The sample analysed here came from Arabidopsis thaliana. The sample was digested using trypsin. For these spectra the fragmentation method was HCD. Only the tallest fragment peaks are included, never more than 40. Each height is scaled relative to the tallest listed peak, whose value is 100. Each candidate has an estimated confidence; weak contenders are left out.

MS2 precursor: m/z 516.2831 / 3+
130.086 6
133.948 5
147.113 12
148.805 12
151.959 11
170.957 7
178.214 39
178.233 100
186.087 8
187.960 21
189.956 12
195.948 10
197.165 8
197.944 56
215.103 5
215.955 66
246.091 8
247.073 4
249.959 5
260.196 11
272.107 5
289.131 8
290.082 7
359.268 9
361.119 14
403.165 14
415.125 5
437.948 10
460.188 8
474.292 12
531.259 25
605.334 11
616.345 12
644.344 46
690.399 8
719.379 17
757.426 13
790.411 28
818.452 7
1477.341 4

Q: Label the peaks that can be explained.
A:
y1: 147.11
y2: 260.20
y3: 359.27
y4: 474.29
y5: 605.33
y6: 719.38
y7: 790.41
b2: 289.13
b4: 531.26
b5: 644.34
b6: 757.43
y1-NH3: 130.09
b2-NH3: 272.11
a5: 616.35
internal NMD: 361.12
internal C(+57.02)EL: 403.17
internal NMDV: 460.19

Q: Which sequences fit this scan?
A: KC(+57.02)ELLLANMDVLK
How sure: 0.99

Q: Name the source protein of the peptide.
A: Transcription factor STKL1 (STKL1, Q8LG05), residues 323 to 335 (not unique: other genes encoding it, 2).

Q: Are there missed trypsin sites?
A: Cleavage did not occur after K1; the total is 1.